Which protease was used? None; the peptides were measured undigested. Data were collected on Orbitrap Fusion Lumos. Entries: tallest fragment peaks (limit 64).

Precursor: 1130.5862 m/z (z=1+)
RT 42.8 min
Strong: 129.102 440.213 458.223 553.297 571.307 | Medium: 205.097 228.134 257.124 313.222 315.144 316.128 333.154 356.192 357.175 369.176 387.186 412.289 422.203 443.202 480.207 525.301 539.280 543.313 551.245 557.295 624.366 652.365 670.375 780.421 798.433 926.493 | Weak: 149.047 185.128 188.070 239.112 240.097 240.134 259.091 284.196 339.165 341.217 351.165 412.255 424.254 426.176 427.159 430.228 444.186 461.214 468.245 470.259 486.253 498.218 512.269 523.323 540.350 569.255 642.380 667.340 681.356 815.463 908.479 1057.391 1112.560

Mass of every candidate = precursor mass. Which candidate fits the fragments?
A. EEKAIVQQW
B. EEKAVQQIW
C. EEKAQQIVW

The answer is EEKAIVQQW, option A.

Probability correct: 99%
Marked peaks: 205.097 -> y1, 333.154 -> y2, 461.214 -> y3, 259.091 -> b2, 387.186 -> b3, 458.223 -> b4, 571.307 -> b5, 670.375 -> b6, 798.433 -> b7, 926.493 -> b8, 315.144 -> y2-H2O, 443.202 -> y3-H2O, 440.213 -> b4-H2O, 553.297 -> b5-H2O, 652.365 -> b6-H2O, 780.421 -> b7-H2O, 908.479 -> b8-H2O, 430.228 -> a4, 543.313 -> a5, 642.380 -> a6, 185.128 -> int. AI, 228.134 -> int. VQ, 257.124 -> int. QQ, 284.196 -> int. AIV, 313.222 -> int. KAI, 341.217 -> int. IVQ, 356.192 -> int. VQQ, 412.255 -> int. AIVQ, 412.289 -> int. KAIV